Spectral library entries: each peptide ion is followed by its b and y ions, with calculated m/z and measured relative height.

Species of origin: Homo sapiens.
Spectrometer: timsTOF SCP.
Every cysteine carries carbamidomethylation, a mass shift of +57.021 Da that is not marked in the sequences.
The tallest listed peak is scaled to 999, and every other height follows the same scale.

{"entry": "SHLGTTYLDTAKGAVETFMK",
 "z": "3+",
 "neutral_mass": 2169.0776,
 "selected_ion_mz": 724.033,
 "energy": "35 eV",
 "msms": [[225.098, 828, "b2"], [278.153, 657, "y2"], [338.182, 590, "b3"], [425.222, 780, "y3"], [437.227, 999, "b8(2+)"], [494.740, 685, "b9(2+)"], [505.771, 400, "y9(2+)"], [526.269, 457, "y4"], [597.299, 209, "b6"], [655.312, 875, "y5"], [705.869, 457, "y13(2+)"], [754.380, 809, "y6"], [873.446, 86, "b8"], [882.439, 390, "y8"], [916.959, 571, "y17(2+)"], [1182.619, 695, "y11"]]}

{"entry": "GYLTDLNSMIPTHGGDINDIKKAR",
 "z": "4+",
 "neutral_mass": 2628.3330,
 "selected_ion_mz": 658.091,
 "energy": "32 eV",
 "msms": [[221.092, 643, "b2"], [246.156, 340, "y2"], [308.219, 734, "y5(2+)"], [334.176, 515, "b3"], [374.251, 628, "y3"], [422.754, 265, "y7(2+)"], [435.224, 704, "b4"], [479.296, 999, "y8(2+)"], [502.346, 484, "y4"], [550.251, 583, "b5"], [593.831, 711, "y11(2+)"], [615.430, 212, "y5"], [662.360, 553, "y12(2+)"], [663.335, 212, "b6"], [712.884, 946, "y13(2+)"], [730.457, 189, "y6"], [761.410, 590, "y14(2+)"], [777.378, 212, "b7"], [779.372, 447, "b15(2+)"], [817.952, 348, "y15(2+)"], [844.500, 303, "y7"], [883.473, 545, "y16(2+)"], [926.989, 379, "y17(2+)"], [957.584, 371, "y8"], [984.010, 409, "y18(2+)"], [1040.552, 590, "y19(2+)"], [1098.066, 197, "y20(2+)"], [1129.632, 250, "y10"], [1148.589, 303, "y21(2+)"], [1186.654, 590, "y11"]]}

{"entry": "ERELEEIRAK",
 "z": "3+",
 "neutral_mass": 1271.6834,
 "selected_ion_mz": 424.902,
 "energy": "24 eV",
 "msms": [[286.151, 504, "b2"], [329.164, 495, "b5(2+)"], [374.251, 554, "y3"], [415.194, 823, "b3"], [429.756, 546, "y7(2+)"], [487.335, 688, "y4"], [494.277, 739, "y8(2+)"], [528.278, 999, "b4"], [563.796, 865, "b9(2+)"], [572.328, 428, "y9(2+)"], [616.378, 285, "y5"], [657.320, 789, "b5"], [745.420, 386, "y6"], [786.363, 445, "b6"]]}

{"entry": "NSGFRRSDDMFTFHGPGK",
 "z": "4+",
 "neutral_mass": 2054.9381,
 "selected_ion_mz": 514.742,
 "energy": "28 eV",
 "msms": [[301.187, 331, "y3"], [358.208, 260, "y4"], [460.720, 584, "b8(2+)"], [495.267, 345, "y5"], [511.250, 640, "y9(2+)"], [518.234, 366, "b9(2+)"], [583.754, 520, "b10(2+)"], [657.288, 380, "b11(2+)"], [707.812, 999, "b12(2+)"], [743.383, 162, "y7"], [781.346, 274, "b13(2+)"]]}

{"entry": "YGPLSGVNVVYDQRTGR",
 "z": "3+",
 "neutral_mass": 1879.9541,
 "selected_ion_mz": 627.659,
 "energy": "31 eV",
 "msms": [[309.178, 285, "y5(2+)"], [431.229, 280, "b4"], [575.282, 48, "b6"], [604.313, 264, "y10(2+)"], [617.348, 317, "y5"], [653.847, 428, "y11(2+)"], [674.351, 254, "b7"], [682.357, 412, "y12(2+)"], [725.873, 999, "y13(2+)"], [732.375, 127, "y6"], [782.416, 349, "y14(2+)"], [830.942, 248, "y15(2+)"], [859.453, 502, "y16(2+)"], [994.506, 270, "y8"], [1207.618, 111, "y10"]]}

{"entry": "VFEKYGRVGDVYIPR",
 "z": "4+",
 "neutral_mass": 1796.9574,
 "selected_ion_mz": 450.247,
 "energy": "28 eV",
 "msms": [[247.144, 226, "b2"], [272.172, 797, "y2"], [385.256, 440, "y3"], [537.806, 285, "y9(2+)"], [548.319, 262, "y4"], [566.317, 161, "y10(2+)"], [576.296, 999, "b10(2+)"], [625.830, 571, "b11(2+)"], [647.388, 392, "y5"], [647.849, 500, "y11(2+)"], [711.896, 511, "y12(2+)"], [776.418, 416, "y13(2+)"], [812.430, 54, "b14(2+)"]]}

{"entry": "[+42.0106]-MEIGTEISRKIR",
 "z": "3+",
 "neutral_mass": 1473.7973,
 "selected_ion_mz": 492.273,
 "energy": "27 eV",
 "msms": [[286.703, 259, "y4(2+)"], [288.203, 489, "y2"], [303.101, 611, "b2"], [386.761, 855, "y6(2+)"], [451.283, 194, "y7(2+)"], [501.806, 769, "y8(2+)"], [530.261, 338, "b9(2+)"], [530.317, 999, "y9(2+)"], [586.859, 654, "y10(2+)"], [651.380, 431, "y11(2+)"], [659.431, 525, "y5"]]}

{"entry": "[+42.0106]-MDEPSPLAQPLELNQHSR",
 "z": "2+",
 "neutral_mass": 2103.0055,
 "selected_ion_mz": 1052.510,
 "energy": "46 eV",
 "msms": [[289.085, 999, "b2"], [399.210, 690, "y3"], [418.128, 669, "b3"], [515.181, 484, "b4"], [527.268, 505, "y4"], [602.213, 669, "b5"], [641.311, 659, "y5"], [699.265, 309, "b6"], [754.395, 206, "y6"], [812.349, 515, "b7"], [883.387, 185, "b8"], [883.438, 618, "y7"], [996.522, 618, "y8"], [1011.445, 422, "b9"], [1093.575, 608, "y9"]]}

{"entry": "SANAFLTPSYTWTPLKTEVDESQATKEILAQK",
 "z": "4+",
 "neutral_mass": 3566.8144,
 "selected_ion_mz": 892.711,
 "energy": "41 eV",
 "msms": [[273.119, 749, "b3"], [344.156, 714, "b4"], [346.208, 916, "y3"], [459.293, 820, "y4"], [491.225, 666, "b5"], [572.377, 107, "y5"], [604.309, 714, "b6"], [608.848, 285, "y11(2+)"], [673.370, 701, "y12(2+)"], [701.419, 547, "y6"], [705.357, 999, "b7"], [730.883, 535, "y13(2+)"], [802.409, 107, "b8"], [829.514, 250, "y7"]]}

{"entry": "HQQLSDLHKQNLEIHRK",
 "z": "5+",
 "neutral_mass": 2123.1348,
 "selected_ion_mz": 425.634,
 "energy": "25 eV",
 "msms": [[266.125, 196, "b2"], [303.214, 482, "y2"], [394.183, 348, "b3"], [440.273, 705, "y3"], [519.296, 999, "y8(2+)"], [553.357, 428, "y4"], [583.344, 624, "y9(2+)"], [608.315, 178, "b10(2+)"], [682.399, 455, "y5"], [709.326, 464, "b6"], [765.929, 428, "y12(2+)"], [795.484, 714, "y6"], [909.526, 624, "y7"]]}

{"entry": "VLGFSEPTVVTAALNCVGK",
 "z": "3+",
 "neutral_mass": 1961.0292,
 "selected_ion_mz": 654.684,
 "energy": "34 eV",
 "msms": [[303.203, 531, "y3"], [416.721, 999, "y8(2+)"], [463.233, 518, "y4"], [467.245, 772, "y9(2+)"], [504.282, 329, "b5"], [577.276, 594, "y5"], [633.324, 733, "b6"], [690.360, 392, "y6"], [761.397, 126, "y7"], [831.425, 405, "b8"], [832.435, 594, "y8"], [930.493, 367, "b9"], [933.482, 455, "y9"], [1029.562, 240, "b10"], [1032.551, 455, "y10"]]}

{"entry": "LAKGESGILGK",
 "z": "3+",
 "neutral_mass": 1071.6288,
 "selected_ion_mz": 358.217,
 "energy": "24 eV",
 "msms": [[244.166, 814, "y5(2+)"], [317.218, 641, "y3"], [370.245, 715, "b4"], [444.761, 654, "y9(2+)"], [480.280, 654, "y10(2+)"], [487.324, 691, "y5"], [574.356, 839, "y6"], [586.320, 999, "b6"], [643.341, 728, "b7"], [756.425, 555, "b8"], [760.420, 432, "y8"]]}